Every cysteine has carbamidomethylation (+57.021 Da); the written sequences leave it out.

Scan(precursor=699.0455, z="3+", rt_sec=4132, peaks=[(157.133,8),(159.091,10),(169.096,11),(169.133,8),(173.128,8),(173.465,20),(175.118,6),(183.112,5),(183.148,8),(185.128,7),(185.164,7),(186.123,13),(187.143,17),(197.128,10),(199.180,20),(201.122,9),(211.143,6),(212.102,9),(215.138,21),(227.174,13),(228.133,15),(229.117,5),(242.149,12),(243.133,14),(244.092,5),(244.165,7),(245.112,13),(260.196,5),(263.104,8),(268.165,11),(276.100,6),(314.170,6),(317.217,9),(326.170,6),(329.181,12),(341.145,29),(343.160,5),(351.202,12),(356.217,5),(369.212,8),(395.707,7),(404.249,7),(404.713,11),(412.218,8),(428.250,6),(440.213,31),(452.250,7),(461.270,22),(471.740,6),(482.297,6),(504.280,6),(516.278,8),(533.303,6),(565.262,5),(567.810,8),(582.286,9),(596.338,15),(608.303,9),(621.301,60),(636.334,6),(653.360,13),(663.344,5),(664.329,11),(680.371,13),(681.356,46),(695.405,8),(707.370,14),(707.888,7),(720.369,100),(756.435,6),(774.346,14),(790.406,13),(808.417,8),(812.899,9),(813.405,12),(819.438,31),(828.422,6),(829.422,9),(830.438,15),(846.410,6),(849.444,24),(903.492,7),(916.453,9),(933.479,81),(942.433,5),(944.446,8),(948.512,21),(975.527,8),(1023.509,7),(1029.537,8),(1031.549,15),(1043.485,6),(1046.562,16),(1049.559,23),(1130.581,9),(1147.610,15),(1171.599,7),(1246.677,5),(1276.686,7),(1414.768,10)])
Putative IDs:
1) AGLPNEVPAVTLNVVCGSGLK	0.99
Chemical formula: C91H155N25O29S
Calculated monoisotopic mass: 2094.1143 Da
Precursor mass error: +0.2 ppm
Intensity explained: 67%
Bond coverage: 14 of 20
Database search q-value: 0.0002
Precursor neutral mass: 2094.115 Da
Peak identities: 260.196: y2 | 317.217: y3 | 404.249: y4 | 461.270: y5 | 621.301: y6 | 720.369: y7 | 819.438: y8 | 933.479: y9 | 1046.562: y10 | 1147.610: y11 | 1246.677: y12 | 1414.768: y14 | 707.888: y14++ | 242.149: b3 | 582.286: b6 | 681.356: b7 | 849.444: b9 | 948.512: b10 | 1049.559: b11 | 1276.686: b13 | 916.453: y9-NH3 | 1029.537: y10-NH3 | 1130.581: y11-NH3 | 975.527: y19-NH3++ | 565.262: b6-NH3 | 663.344: b7-H2O | 664.329: b7-NH3 | 1031.549: b11-H2O | 653.360: a7 | 169.096: PA internal | 169.133: VP-CO internal | 173.128: VT-CO internal | 183.112: VT-H2O internal | 183.148: LP-CO internal | 187.143: TL-CO internal | 197.128: VP internal | 201.122: VT internal | 211.143: LP internal | 212.102: PN internal | 215.138: TL internal | 228.133: LN internal | 229.117: EV internal | 244.092: NE internal | 268.165: GLP internal | 326.170: EVP internal | 329.181: TLN internal | 341.145: PNE internal | 343.160: NEV internal | 369.212: PAVT internal | 428.250: VTLN internal | 440.213: PNEV internal | 482.297: PAVTL internal | 596.338: PAVTLN internal | 608.303: PNEVPA internal

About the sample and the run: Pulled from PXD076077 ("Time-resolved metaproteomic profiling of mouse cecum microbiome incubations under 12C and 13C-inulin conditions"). Proteolysis was carried out with trypsin. Acquisition details: instrument Orbitrap Fusion, fragmentation HCD.